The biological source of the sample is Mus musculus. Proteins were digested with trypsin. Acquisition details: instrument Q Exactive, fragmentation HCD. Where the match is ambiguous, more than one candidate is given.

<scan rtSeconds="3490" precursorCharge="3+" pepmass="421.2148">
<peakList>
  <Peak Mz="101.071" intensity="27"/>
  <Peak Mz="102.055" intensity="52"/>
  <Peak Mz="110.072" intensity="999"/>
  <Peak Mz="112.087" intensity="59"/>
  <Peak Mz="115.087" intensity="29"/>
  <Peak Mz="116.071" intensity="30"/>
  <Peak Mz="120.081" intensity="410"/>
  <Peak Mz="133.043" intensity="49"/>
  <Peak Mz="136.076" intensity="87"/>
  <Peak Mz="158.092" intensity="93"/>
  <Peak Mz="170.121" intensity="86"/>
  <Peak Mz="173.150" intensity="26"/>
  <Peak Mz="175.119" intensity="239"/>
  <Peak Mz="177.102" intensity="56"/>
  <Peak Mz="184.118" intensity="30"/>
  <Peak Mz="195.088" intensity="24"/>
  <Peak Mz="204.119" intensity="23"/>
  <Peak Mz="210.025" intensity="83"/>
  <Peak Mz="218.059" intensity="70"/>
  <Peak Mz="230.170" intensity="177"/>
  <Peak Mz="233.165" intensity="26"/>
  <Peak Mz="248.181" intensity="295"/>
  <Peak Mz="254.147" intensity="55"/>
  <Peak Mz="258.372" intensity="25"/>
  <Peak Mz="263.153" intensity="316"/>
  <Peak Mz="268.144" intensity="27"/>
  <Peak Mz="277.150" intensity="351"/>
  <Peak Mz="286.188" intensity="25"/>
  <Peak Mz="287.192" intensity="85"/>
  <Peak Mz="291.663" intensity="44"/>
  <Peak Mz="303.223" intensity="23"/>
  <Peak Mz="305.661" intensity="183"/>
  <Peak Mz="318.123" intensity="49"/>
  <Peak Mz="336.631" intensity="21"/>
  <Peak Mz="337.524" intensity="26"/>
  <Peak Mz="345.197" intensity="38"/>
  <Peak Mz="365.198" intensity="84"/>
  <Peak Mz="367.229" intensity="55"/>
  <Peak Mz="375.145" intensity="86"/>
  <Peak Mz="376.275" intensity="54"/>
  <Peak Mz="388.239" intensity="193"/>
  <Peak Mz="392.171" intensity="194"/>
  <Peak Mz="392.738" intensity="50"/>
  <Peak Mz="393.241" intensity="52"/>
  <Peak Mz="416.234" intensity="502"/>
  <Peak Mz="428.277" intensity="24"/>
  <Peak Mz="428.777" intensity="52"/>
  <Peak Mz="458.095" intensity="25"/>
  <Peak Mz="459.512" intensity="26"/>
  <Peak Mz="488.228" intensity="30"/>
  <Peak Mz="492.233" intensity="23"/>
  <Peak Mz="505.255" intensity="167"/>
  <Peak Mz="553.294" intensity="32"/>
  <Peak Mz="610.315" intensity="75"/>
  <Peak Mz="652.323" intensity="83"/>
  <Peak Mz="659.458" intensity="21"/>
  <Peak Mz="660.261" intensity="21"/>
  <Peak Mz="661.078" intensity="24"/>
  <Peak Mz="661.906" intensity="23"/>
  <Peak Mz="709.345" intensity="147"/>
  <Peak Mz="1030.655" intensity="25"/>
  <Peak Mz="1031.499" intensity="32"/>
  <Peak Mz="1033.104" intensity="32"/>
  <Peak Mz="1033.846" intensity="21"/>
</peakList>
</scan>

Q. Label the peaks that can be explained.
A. y1 (175.119); y3 (392.171); y4 (505.255); y5 (652.323); y6 (709.345); y8²⁺ (488.228); b1 (287.192); b2 (416.234); b3 (553.294); b3²⁺ (277.150); b4 (610.315); b4²⁺ (305.661); y1-NH3 (158.092); y2-NH3 (318.123); y3-NH3 (375.145); b3-H2O²⁺ (268.144); a2 (388.239); internal-HG (195.088); internal-GC(+57.02) (218.059); immonium E (102.055); immonium H (110.072); immonium R-NH3 (112.087); immonium F (120.081); immonium C(cam) (133.043); tag ion (230.170)

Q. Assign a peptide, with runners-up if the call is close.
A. (+229.16)-GEHGFIGC(+57.02)R
Confidence: 99%

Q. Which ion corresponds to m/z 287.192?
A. The peak at m/z 287.192 comes from b1, that is, the first residue (G), charge 1+.